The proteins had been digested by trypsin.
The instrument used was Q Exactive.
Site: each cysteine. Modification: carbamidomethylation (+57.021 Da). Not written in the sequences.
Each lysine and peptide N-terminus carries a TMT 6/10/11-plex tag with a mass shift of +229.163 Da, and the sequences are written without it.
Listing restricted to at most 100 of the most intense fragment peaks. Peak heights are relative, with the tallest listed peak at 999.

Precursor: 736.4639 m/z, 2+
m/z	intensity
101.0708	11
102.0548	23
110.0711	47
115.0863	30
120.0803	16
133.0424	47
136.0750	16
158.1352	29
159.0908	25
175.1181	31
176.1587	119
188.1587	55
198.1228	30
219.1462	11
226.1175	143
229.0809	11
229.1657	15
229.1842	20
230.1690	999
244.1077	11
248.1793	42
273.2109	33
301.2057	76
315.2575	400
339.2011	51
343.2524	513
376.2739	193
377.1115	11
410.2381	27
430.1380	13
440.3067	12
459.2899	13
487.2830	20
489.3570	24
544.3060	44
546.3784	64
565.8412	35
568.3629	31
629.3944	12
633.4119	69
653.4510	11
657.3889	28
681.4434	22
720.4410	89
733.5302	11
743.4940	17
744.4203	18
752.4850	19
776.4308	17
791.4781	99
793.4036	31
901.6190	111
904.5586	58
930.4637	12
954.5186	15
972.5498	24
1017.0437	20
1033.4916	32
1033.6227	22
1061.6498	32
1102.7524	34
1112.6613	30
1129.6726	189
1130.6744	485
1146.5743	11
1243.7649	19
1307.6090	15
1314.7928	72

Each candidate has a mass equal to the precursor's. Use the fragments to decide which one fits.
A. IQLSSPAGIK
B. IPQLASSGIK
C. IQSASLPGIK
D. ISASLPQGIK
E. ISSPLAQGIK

B = IPQLASSGIK. A count of matched b and y ions gives 5 for A, 13 for B, 6 for C, 5 for D and 5 for E.

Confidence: almost certain
Peak assignments: 101.0708 [immonium Q], 230.1690 [intact tag], 315.2575 [a1], 339.2011 [PQL internal], 343.2524 [b1], 376.2739 [y1], 410.2381 [PQLA internal], 440.3067 [b2], 489.3570 [y2], 546.3784 [y3], 568.3629 [b3], 633.4119 [y4], 653.4510 [a4], 681.4434 [b4], 720.4410 [y5], 752.4850 [b5], 791.4781 [y6], 904.5586 [y7], 1129.6726 [y9]